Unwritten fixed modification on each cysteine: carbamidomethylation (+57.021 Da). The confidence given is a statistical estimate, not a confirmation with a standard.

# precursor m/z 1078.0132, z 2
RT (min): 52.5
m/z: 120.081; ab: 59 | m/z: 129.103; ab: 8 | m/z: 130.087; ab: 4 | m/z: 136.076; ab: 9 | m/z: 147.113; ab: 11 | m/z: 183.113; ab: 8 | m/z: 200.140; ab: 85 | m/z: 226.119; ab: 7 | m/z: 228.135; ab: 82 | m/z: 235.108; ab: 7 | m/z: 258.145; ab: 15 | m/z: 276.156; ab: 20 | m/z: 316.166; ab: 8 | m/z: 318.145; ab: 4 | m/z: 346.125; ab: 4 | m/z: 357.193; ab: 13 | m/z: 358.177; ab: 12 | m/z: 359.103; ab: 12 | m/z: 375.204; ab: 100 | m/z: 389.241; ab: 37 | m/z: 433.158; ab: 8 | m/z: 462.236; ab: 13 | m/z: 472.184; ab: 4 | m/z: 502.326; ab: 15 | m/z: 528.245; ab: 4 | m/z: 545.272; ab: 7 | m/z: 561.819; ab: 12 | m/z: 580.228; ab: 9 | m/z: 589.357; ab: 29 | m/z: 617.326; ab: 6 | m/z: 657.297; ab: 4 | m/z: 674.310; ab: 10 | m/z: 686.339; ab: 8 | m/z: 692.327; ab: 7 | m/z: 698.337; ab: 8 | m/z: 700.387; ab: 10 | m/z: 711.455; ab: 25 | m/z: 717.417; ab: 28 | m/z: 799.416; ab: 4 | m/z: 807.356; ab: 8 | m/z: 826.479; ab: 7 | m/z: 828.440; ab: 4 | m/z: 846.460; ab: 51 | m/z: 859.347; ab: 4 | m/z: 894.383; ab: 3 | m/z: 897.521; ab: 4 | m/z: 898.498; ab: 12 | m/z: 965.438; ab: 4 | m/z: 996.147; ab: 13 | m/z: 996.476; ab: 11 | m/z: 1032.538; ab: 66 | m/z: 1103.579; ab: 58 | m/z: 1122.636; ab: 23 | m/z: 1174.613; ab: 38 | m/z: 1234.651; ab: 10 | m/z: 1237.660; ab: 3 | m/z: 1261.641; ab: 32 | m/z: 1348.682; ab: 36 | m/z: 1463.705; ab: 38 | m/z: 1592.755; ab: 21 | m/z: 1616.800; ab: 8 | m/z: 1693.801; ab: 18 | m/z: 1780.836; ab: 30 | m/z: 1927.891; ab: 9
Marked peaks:
y1	147.113
y2	276.156
y3	389.241
y4	502.326
y5	589.357
y6	717.417
y7	846.460
y8	1032.538
y9	1103.579
y10	1174.613
y11	1261.641
y12	1348.682
y13	1463.705
y14	1592.755
y15	1693.801
y16	1780.836
y17	1927.891
b2	228.135
b3	375.204
b4	462.236
b6	692.327
b7	807.356
b8	894.383
y1-H2O	129.103
y1-NH3	130.087
y2-H2O	258.145
y6-NH3	700.387
y7-H2O	828.440
b3-H2O	357.193
b3-NH3	358.177
b5-H2O	545.272
b6-H2O	674.310
a2	200.140
FS internal	235.108
TED internal	346.125
STED internal	433.158
Imm-F	120.081
Likeliest peptide: NLFSTEDSSAAWEQSLLEK
Est. probability: 0.99
Other contenders: none in contention
Molecular formula: C94H143N23O35 | Mass error: +0.1 ppm | Explained intensity: 81% | Bond coverage: 17 of 18 | Precursor neutral mass: 2154.012 Da | Order not fixed by the main ion series: N1-L2

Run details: Sample species: Homo sapiens. How were the ions fragmented? By HCD.